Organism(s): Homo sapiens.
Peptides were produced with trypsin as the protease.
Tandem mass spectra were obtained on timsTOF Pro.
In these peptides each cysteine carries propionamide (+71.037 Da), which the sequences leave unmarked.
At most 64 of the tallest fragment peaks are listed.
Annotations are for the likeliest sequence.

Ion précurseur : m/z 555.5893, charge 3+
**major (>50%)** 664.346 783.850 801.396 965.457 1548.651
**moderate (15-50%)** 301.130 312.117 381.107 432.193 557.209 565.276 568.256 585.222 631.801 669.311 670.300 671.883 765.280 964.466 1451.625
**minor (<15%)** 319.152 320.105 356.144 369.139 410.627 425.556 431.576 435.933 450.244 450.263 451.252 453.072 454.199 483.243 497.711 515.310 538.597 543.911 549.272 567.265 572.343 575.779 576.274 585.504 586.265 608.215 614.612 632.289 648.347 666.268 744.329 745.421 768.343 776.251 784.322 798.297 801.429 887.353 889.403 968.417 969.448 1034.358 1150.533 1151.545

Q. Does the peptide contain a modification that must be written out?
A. None.

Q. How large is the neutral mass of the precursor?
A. 1663.746 Da, where the mass equals 3 times (m/z − 1.00728).

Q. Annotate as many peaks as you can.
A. 450.244 = y(3); 565.276 = y(4); 664.346 = y(5); 801.396 = y(6); 964.466 = y(7); 1150.533 = y(8); 575.779 = y(8)^2; 1451.625 = y(11); 567.265 = y(8)-17^2; 1548.651 = y(12)-17; 312.117 = b(3)-17; 369.139 = b(4)-17; 1151.545 = y(8) 13C

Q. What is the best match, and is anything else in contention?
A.
  VNDGEWYHVDFQR, firm

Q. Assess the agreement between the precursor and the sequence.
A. The calculated m/z is 555.5866, so the error is +4.9 ppm.

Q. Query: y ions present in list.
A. y3, y4, y5, y6, y7, y8 and y11.

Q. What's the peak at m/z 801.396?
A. That's y(6) at m/z 801.396, in other words the last 6 residues (HVDFQR), charge 1+.